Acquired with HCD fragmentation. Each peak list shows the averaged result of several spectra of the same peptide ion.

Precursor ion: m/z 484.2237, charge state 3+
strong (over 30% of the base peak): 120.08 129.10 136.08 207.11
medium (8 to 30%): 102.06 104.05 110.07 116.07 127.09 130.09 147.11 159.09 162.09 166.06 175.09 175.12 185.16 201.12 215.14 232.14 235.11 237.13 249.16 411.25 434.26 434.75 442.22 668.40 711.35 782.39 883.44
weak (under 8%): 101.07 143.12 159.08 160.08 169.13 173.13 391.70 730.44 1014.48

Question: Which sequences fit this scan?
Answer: SFMAMTAGNEHVR
How sure: 99%

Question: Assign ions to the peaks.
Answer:
102.06  E immonium
104.05  M immonium
110.07  H immonium
120.08  F immonium
175.12  y1+
207.11  a2+
235.11  b2+
237.13  internal-HV
391.70  y7++
411.25  y3+
442.22  y8++
711.35  y6+
782.39  y7+
883.44  y8+
1014.48  y9+

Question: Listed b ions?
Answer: b2.

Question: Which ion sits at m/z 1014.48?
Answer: What appears at m/z 1014.48 is y9+, namely the last 9 residues (MTAGNEHVR), charge 1+.